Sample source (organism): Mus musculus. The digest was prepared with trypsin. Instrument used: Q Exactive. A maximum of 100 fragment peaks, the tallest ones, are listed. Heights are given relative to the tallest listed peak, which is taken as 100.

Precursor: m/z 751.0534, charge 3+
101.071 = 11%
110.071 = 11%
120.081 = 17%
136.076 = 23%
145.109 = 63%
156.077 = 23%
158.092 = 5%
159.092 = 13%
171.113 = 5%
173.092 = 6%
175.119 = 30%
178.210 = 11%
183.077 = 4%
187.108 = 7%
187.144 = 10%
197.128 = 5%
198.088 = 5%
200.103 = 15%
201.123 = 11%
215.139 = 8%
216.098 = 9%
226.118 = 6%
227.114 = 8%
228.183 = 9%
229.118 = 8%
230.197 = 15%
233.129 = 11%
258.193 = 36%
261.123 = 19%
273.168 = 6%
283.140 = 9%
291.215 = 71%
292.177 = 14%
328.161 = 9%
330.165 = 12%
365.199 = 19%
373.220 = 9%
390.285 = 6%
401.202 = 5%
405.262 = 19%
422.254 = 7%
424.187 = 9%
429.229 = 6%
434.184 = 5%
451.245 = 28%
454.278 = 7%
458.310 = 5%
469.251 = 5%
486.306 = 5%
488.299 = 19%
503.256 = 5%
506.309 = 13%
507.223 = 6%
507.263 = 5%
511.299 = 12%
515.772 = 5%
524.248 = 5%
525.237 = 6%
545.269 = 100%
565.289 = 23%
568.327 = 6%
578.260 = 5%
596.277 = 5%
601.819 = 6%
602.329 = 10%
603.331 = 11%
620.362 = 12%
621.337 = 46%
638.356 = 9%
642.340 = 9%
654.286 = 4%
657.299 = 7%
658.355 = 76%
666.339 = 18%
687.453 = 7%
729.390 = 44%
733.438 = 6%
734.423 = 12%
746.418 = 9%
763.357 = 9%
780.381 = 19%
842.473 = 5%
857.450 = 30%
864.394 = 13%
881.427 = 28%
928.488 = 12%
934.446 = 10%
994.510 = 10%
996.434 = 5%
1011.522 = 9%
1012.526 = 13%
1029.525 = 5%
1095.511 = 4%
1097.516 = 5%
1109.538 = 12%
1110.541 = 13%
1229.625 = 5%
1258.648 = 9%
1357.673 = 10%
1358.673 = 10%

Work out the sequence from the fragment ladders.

The precursor sits at m/z 751.0534 with charge 3+, so the neutral mass is 2250.138 Da.

The y-ion series, read from the C-terminus, with a start of 19.018 (water plus a proton):
y1 291.215: +272.197 = K(+144.10)
y2 451.245: +160.030 = C(+57.02)
y3 565.289: +114.044 = N
y4 666.339: +101.050 = T
y5 780.381: +114.042 = N
y6 881.427: +101.046 = T
y7 994.510: +113.083 = L/I
y8 1109.538: +115.028 = D
From the end of the y ladder to the whole peptide (MH+): 1141.61 = a gap (residues unknown)

Beginning at a proton (1.007), read the b ions from the N-terminus:
b1 258.193: +257.186 = L/I with the terminal +144.10
b2 373.220: +115.027 = D
b4 545.269: +172.049 = a gap, perhaps D + G
b5 658.355: +113.086 = L/I
b6 729.390: +71.035 = A
b7 857.450: +128.060 = Q
b8 928.488: +71.038 = A
b9 1029.525: +101.037 = T

Joining the ladders at b 1029.525 and y 1109.538: 113.09 = L/I

These steps get as far as [+144.1021]-LD<172.049>LAQATLDLTNTNC[+57.0215]K[+144.1021], leaving the gaps open. Each L may be isoleucine.

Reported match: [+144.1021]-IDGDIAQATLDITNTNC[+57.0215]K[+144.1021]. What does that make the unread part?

GD weighs 172.048, for the gap of 172.049.
Calculated mass 2250.141 Da; observed 2250.138 Da.

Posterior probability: 99%
Interpreted peaks:
545.27	b4+
658.36	b5+
291.22	y1+
145.11	whole tag
729.39	b6+
258.19	b1+
857.45	b7+
881.43	y6+
451.25	y2+
565.29	y3+
780.38	y5+
666.34	y4+
230.20	a1+
200.10	internal AQ
864.39	y6-NH3+
1110.54	y8+ isotope
330.17	internal TLD
928.49	b8+
1109.54	y8+
101.07	imm(Q)
201.12	internal DI-CO
187.14	internal TL-CO
994.51	y7+
216.10	internal TN
1011.52	b9-H2O+
373.22	b2+
763.36	y5-NH3+
229.12	internal DI
215.14	internal TL
173.09	internal AT
401.20	internal ATLD
1029.53	b9+
197.13	internal TL-H2O
198.09	internal TN-H2O